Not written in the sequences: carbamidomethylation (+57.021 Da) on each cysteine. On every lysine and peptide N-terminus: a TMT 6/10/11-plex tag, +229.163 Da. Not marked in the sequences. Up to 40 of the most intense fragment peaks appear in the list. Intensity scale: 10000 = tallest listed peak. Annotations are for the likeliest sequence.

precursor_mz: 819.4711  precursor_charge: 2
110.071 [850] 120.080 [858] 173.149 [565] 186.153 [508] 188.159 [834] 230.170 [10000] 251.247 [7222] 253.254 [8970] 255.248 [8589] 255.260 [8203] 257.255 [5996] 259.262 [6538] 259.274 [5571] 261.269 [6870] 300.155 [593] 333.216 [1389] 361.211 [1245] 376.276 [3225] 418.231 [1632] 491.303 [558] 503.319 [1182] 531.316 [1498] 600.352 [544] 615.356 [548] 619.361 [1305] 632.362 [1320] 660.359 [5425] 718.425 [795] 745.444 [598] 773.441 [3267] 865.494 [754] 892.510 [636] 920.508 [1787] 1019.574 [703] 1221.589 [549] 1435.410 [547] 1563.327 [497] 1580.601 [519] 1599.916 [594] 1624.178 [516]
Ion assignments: 376.276 = y(1) +K; 491.303 = y(2) +D; 619.361 = y(3) +Q; 718.425 = y(4) +V; 865.494 = y(5) +F; 361.211 = b(1) +M; 418.231 = b(2) +G; 531.316 = b(3) +L; 660.359 = b(4) +E; 773.441 = b(5) +L; 920.508 = b(6) +F; 1019.574 = b(7) +V; 333.216 = a(1); 503.319 = a(3); 632.362 = a(4); 745.444 = a(5); 892.510 = a(6); 300.155 = int GLE; 120.080 = imm. F; 230.170 = cleaved tag
Shortlist:
1) MGLELFVQDK: 0.99
Formula: C69[13C]8H126N14[15N]2O20S; Mass error: +0.8 ppm; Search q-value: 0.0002; Protein match: Alanine--glyoxylate aminotransferase (MGAL_10B003158, A0A8B6DK82); Protein's organism: Mytilus galloprovincialis

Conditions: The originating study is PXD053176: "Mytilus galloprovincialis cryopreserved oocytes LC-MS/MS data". The biological source of the sample is Mytilus galloprovincialis. Sample details: material: oocytes; multiplexed conditions: seawater control, DMSO 1.5 M, ethylene glycol 1.5 M, each cryoprotectant with flash freezing or monitored slow freezing; fraction: 6. Protein digestion was performed with trypsin. Data were collected on LTQ Orbitrap Elite.